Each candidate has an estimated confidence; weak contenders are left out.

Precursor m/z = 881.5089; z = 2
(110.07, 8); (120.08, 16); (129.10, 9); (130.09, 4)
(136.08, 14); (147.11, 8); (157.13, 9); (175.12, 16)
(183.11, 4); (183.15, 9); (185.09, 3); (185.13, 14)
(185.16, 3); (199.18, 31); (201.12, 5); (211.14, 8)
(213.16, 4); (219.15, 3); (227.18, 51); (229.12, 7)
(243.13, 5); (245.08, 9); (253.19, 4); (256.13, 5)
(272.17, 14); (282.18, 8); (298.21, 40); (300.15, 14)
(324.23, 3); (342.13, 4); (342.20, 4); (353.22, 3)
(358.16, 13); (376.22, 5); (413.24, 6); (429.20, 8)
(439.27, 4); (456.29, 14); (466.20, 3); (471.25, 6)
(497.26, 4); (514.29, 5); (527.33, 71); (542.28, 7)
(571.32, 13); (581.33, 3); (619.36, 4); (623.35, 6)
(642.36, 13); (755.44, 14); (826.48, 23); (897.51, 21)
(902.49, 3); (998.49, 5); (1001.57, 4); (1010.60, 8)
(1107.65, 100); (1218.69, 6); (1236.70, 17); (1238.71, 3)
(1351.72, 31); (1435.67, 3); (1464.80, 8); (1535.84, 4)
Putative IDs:
1) LLALDEPLAALDAPLAR - 99%
Calculated mass: 1761.0036 Da
Explained intensity: 77%
Backbone bonds with an ion: 13 of 16
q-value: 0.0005
Measured neutral mass: 1761.003 Da
Fragment annotation:
157.13	internal-LA-CO
175.12	y1
183.15	internal-PL-CO
185.13	internal-LA
199.18	a2
201.12	internal-LD-CO
211.14	internal-PL
227.18	b2
229.12	internal-LD
245.08	internal-DE
282.18	internal-PLA
298.21	b3
300.15	internal-ALD
342.13	internal-DEP
353.22	internal-PLAA
358.16	internal-LDE
413.24	internal-LALD
429.20	internal-ALDE
439.27	y4-NH3
456.29	y4
527.33	y5
581.33	internal-PLAALD
642.36	y6
755.44	y7
826.48	y8
897.51	y9
1010.60	y10
1107.65	y11
1218.69	y12-H2O
1236.70	y12
1351.72	y13
1464.80	y14
1535.84	y15

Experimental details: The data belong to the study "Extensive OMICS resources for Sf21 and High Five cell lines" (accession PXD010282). The study's record names Spodoptera frugiperda and Trichoplusia ni. Conditions of this sample: strain: Sf21; material: cells; extract: tryptic peptides, high pH reversed-phase prefractionated; method: MaxQuant Andromeda peak list, HCD FTMS. The digest was prepared with trypsin. Processing: isotope clusters collapsed and converted to charge 1; other peaks left as measured.